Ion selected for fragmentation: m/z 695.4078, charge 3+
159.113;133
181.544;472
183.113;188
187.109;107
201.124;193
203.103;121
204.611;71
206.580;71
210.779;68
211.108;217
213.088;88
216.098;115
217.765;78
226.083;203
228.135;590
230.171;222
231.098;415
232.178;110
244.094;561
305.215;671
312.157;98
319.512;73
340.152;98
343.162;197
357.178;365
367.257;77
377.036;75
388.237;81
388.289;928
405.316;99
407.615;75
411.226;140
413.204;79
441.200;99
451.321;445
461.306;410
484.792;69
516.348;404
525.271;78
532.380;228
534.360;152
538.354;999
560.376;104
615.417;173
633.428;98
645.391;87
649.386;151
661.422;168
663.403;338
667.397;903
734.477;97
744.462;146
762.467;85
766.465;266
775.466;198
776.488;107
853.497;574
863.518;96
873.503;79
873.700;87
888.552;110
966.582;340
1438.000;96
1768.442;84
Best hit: INEVK[TMTpro]TEISVESK[TMTpro] (confident, 99%)
Modifications: a TMTpro tag on K5 and a TMTpro tag on K13
Formula: C79[13C]14H160N18[15N]4O30
Monoisotopic mass: 2083.2022 Da
Explained intensity: 50%
Protein match: Twinfilin-2 (Twf2, Q9Z0P5)
Location: 159-171
Order taken from the database: I1-N2, V4-K5, T6-E7
Interpreted peaks: [(538.354, "y2"), (667.397, "y3"), (305.215, "whole tag"), (228.135, "b2"), (853.497, "y5"), (451.321, "y1"), (357.178, "b3"), (966.582, "y6"), (663.403, "internal K[TMTpro]TE"), (766.465, "y4"), (211.108, "b2-NH3"), (775.466, "internal NEVK[TMTpro]"), (343.162, "internal NEV"), (615.417, "internal VK[TMTpro]T-H2O"), (661.422, "internal EVK[TMTpro]"), (649.386, "y3-H2O"), (888.552, "b5"), (776.488, "internal K[TMTpro]TEI"), (633.428, "internal VK[TMTpro]T"), (340.152, "b3-NH3"), (645.391, "internal K[TMTpro]TE-H2O"), (762.467, "internal EVK[TMTpro]T")]

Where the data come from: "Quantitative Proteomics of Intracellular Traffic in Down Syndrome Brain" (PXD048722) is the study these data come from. The sample was prepared from Mus musculus. Sample details: strain: Ts65Dn x B6C3F1 offspring; material: cerebral cortex synaptic fraction; extract: Triton-insoluble synaptic fraction. Proteins were subjected to digestion with trypsin. These spectra were measured on Orbitrap Fusion.